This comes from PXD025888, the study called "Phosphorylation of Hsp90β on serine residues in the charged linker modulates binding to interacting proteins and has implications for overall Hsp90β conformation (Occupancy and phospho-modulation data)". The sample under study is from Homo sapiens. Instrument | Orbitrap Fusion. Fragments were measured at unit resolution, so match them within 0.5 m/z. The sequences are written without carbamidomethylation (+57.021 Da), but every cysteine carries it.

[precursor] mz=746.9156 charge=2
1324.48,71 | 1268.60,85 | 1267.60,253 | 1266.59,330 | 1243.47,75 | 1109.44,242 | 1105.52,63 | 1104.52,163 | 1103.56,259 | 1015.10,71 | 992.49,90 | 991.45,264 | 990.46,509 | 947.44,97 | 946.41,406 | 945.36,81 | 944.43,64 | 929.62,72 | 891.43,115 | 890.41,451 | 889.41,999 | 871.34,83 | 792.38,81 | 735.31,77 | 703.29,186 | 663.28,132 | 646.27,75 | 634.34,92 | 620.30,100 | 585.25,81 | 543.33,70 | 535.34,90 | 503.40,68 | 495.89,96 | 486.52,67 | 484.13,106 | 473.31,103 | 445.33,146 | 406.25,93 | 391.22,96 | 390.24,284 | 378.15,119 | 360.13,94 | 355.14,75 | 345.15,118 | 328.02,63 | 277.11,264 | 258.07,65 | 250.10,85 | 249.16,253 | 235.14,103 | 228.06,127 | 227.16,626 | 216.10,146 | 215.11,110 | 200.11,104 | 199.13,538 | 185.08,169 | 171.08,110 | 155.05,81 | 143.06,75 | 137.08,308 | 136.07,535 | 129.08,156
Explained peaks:
- immonium Y, 136.07
- y_1, 155.05
- a_2, 199.13
- b_2, 227.16
- b_3, 390.24
- b_3 13C, 391.22
- y_3, 406.25
- y_7²⁺, 445.33
- y_8²⁺, 495.89
- b_4, 503.40
- y_4, 535.34
- y_9-H2O²⁺, 543.33
- y_5-NH3, 646.27
- y_5, 663.28
- y_6, 792.38
- y_7, 889.41
- y_7 13C, 890.41
- y_8, 990.46
- y_8 13C, 991.45
- y_9, 1103.56
- y_9 13C, 1104.52
- y_10, 1266.59
- y_10 13C, 1267.60
Call: ILYLTPEQEK[Label:13C(6)15N(2)]DK[Label:13C(6)15N(2)] (confident)
Mods: a heavy SILAC label on K10 and a heavy SILAC label on K12 | Formula: C55[13C]12H109N11[15N]4O22 | Monoisotopic mass: 1491.8156 Da | Protein match: Eukaryotic peptide chain release factor subunit 1 (ETF1, P62495) | Protein's organism: Homo sapiens